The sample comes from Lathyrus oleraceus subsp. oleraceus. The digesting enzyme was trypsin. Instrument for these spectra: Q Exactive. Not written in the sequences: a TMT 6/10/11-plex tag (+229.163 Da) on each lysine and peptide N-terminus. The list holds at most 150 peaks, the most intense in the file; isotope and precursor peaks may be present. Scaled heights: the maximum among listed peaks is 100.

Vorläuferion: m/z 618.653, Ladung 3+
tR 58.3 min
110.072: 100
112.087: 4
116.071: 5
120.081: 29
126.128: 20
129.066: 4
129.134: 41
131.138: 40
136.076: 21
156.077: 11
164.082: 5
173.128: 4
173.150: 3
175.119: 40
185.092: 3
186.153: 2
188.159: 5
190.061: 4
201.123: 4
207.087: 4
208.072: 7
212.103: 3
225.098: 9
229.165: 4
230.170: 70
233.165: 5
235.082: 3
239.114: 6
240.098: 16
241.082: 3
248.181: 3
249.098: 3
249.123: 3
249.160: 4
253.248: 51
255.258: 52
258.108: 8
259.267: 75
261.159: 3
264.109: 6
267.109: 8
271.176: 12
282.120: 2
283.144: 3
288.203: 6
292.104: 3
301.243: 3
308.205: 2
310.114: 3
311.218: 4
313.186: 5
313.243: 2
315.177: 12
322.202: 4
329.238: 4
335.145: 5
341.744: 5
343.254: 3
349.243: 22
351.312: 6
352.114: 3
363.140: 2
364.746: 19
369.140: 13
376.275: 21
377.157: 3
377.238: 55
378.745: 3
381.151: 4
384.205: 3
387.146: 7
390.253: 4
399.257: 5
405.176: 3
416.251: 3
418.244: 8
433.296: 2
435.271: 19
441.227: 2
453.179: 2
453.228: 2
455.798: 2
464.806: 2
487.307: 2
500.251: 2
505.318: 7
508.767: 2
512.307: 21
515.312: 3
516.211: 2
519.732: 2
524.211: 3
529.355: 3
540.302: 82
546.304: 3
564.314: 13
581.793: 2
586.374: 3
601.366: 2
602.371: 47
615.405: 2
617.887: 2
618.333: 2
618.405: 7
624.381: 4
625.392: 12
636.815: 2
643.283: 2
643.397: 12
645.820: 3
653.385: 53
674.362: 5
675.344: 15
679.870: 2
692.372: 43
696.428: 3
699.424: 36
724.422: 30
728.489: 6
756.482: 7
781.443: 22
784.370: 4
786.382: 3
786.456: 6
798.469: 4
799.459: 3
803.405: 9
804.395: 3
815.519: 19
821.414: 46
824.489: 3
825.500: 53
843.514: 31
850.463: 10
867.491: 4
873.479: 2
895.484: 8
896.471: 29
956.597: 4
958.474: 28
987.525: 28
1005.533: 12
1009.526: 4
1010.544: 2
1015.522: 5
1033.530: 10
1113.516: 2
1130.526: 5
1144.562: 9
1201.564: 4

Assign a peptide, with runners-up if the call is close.
FYLAGN[Deamidated]HEQEFLR (prob. 99%)

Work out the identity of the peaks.
110.072 (immonium H), 112.087 (immonium R-NH3), 120.081 (immonium F), 126.128 (tag reporter), 129.066 (internal AG), 129.134 (tag reporter), 131.138 (tag reporter), 136.076 (immonium Y), 175.119 (y1), 230.170 (intact tag), 233.165 (internal FL-CO), 239.114 (internal HE-CO), 240.098 (internal EQ-H2O), 249.098 (internal HE-H2O), 258.108 (internal EQ), 261.159 (internal FL), 267.109 (internal HE), 271.176 (y2-NH3), 288.203 (y2), 310.114 (internal GN[Deamidated]H), 349.243 (a1), 377.238 (b1), 381.151 (internal AGN[Deamidated]H), 405.176 (internal QEF), 418.244 (y3-NH3), 435.271 (y3), 512.307 (a2), 524.211 (internal HEQE), 540.302 (b2), 546.304 (y4-H2O), 564.314 (y4), 581.793 (b8++), 625.392 (a3), 636.815 (b9-H2O++), 645.820 (b9++), 653.385 (b3), 674.362 (y5-H2O), 675.344 (y5-NH3), 692.372 (y5), 696.428 (a4), 724.422 (b4), 781.443 (b5), 803.405 (y6-H2O), 804.395 (y6-NH3), 821.414 (y6), 896.471 (b6), 958.474 (y7), 1005.533 (a7), 1015.522 (b7-H2O), 1033.530 (b7), 1130.526 (y9), 1144.562 (b8-H2O), 1201.564 (y10)

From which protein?
Legumin A2 (LEGA2, P15838, Pisum sativum), residues 182 to 194 (not unique: other genes encoding it, 1).

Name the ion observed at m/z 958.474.
Identity of m/z 958.474: y7 - the last 7 residues (HEQEFLR), charge 1+.